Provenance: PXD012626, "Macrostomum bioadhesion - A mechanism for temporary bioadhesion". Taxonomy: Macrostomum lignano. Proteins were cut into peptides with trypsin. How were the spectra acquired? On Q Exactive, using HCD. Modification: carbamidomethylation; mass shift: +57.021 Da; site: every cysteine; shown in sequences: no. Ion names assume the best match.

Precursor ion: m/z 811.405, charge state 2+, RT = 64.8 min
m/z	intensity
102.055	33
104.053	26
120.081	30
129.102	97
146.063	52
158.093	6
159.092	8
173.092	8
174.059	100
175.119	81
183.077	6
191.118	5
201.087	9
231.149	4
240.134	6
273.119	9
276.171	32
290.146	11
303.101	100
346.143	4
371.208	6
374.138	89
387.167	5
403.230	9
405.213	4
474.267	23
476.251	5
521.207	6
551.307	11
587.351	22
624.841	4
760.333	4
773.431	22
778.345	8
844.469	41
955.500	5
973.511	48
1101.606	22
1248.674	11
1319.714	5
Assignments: y1 +R = 175.119 | y2 +D = 290.146 | y3 +I = 403.230 | y4 +A = 474.267 | y5 +L = 587.351 | y6 +W = 773.431 | y7 +A = 844.469 | y8 +E = 973.511 | y9 +K = 1101.606 | y9^2 = 551.307 | y10 +F = 1248.674 | y10^2 = 624.841 | y11 +A = 1319.714 | b1 +(+42.01)-M = 174.059 | b2 +E = 303.101 | b3 +A = 374.138 | b4 +F = 521.207 | b6 +KE = 778.345 | y1-NH3 = 158.093 | y2-NH3 = 273.119 | y8-H2O = 955.500 | b6-H2O = 760.333 | a1 = 146.063 | a3 = 346.143 | EA-CO internal = 173.092 | EA-H2O internal = 183.077 | EA internal = 201.087 | FK internal = 276.171 | AWL internal = 371.208 | EAW internal = 387.167 | FKE internal = 405.213 | EAFK internal = 476.251 | immonium E = 102.055 | immonium M = 104.053 | immonium F = 120.081 | immonium W = 159.092
Peptide candidates:
1. (+42.01)-MEAFKEAWLAIDR | almost certain
Formula: C74H112N18O21S; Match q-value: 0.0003; Observed mass: 1620.795 Da; Order not fixed by the main ion series: none